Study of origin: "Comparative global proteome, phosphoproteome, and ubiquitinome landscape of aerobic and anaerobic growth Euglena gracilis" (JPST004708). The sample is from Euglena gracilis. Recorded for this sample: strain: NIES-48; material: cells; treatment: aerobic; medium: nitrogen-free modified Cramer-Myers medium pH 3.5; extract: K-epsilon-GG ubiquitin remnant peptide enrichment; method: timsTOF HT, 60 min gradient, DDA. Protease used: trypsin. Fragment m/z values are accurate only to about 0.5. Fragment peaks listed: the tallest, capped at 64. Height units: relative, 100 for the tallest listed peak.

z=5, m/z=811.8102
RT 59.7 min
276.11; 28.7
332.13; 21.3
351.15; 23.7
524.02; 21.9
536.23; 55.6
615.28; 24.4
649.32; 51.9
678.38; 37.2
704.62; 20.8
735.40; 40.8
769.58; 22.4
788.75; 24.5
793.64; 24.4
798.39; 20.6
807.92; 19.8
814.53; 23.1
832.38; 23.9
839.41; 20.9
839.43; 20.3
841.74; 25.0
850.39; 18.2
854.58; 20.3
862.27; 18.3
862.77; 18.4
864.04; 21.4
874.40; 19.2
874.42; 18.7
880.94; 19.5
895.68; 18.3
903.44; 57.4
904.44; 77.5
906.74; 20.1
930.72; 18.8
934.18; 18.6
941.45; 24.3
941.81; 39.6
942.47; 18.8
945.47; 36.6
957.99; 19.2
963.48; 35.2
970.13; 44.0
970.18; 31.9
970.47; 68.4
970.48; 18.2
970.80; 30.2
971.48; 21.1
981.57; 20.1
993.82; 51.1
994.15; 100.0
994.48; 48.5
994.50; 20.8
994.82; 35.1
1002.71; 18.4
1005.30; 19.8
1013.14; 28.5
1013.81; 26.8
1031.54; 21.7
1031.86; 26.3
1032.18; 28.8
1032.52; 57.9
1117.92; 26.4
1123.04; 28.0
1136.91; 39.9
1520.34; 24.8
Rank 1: YSVWIGGSILASLSTFQSMWIKKEEYDEAGPGIVHR (prob. 0.90)
Molecular formula: C186H280N46O54S | Theoretical neutral mass: 4054.0299 Da | Backbone bonds with an ion: 13 of 35 | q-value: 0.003 | Protein match: Actin (O65204) | Position in protein: 339-374 | Observed mass: 4054.015 Da
Marked peaks:
b3-H2O 332.13
b4 536.23
b5 649.32
y6 678.38
y7 735.40
b8-H2O 832.38
b8 850.39
b23+++ 862.27
y22+++ 874.42
y23+++ 903.44
b9-H2O 945.47
b9 963.48
y25+++ 970.47
y26+++ 994.15
b26+++ 1002.71
y27+++ 1031.54
y10-H2O 1032.52
y19++ 1123.04